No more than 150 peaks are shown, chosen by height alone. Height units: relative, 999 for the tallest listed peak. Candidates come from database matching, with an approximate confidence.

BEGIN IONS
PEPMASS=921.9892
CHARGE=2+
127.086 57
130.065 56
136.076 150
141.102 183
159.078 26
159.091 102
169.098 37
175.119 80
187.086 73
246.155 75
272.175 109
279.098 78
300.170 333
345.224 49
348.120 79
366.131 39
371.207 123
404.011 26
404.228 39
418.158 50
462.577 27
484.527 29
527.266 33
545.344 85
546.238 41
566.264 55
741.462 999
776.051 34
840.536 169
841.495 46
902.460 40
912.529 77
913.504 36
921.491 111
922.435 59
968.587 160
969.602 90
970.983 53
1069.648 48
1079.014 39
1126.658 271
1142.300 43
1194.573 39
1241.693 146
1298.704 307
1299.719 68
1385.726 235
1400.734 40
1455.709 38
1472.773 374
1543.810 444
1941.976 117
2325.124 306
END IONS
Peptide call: IWASSGDGTQVPVSLVAR (confidence 99%)
Mods: none; Formula: C81H131N23O26; Monoisotopic mass: 1841.9636 Da; Error: +0.2 ppm; Neutral mass: 1841.964 Da; Stretches of unproven order: I1-W2, P12-V13, S14-L15
Peak assignments: int(AS) = 159.078 | immonium W = 159.091 | y1 = 175.119 | y2 = 246.155 | a2 = 272.175 | b2 = 300.170 | y3 = 345.224 | b3 = 371.207 | b5-H2O = 527.266 | y5 = 545.344 | y7 = 741.462 | y8 = 840.536 | y9 = 968.587 | y10 = 1069.648 | y11 = 1126.658 | y12 = 1241.693 | y13 = 1298.704 | y14 = 1385.726 | y15 = 1472.773 | y16 = 1543.810

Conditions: The sample was obtained from Pseudomonas aeruginosa BWHPSA046. Sample conditions: strain: PAO1; material: total cell lysate; extract: streptavidin enrichment of desthiobiotin-clicked proteins. Digestion of the proteins employed trypsin. Measurements were performed with Q Exactive Plus as the instrument. Fragments with a clear isotope pattern were recalculated as singly charged ions.